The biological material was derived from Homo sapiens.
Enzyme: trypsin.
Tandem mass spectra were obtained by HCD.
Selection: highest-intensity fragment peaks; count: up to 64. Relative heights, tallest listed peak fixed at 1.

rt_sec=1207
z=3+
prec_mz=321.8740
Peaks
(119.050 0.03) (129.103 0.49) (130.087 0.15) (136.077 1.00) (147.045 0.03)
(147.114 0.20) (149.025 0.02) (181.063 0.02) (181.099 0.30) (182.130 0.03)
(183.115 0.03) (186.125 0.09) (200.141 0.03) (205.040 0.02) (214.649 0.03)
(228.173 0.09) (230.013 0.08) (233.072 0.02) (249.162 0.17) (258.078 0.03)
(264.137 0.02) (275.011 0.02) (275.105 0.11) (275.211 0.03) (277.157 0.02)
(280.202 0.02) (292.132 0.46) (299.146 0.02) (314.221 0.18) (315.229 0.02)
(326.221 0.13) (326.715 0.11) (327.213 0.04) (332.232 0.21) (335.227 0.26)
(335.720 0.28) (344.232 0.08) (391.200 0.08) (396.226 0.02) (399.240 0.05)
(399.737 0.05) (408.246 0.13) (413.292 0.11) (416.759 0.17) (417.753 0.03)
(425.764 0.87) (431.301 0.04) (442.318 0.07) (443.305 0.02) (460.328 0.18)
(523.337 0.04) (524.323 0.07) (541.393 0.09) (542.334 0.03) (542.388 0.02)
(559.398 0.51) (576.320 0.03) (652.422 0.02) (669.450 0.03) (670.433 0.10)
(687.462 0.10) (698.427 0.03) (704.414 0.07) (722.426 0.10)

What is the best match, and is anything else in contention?
LYQVKGKK
Posterior probability: 0.99

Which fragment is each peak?
y1	147.114
y2	275.211
y3	332.232
y4	460.328
y5	559.398
y5 2+	280.202
y6	687.462
y6 2+	344.232
y7 2+	425.764
b2	277.157
y1-H2O	129.103
y1-NH3	130.087
y3-H2O	314.221
y4-H2O	442.318
y4-NH3	443.305
y6-NH3	670.433
y6-NH3 2+	335.720
a2	249.162
internal KG	186.125
internal VK	228.173
internal YQ-CO	264.137
internal YQ	292.132
internal YQV	391.200
internal VKGK	413.292
Y immonium	136.077

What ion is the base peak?
The identity of the m/z 136.077 peak is Y immonium: the immonium ion of tyrosine.

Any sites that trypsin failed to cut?
2 left uncut: after K5 and K7.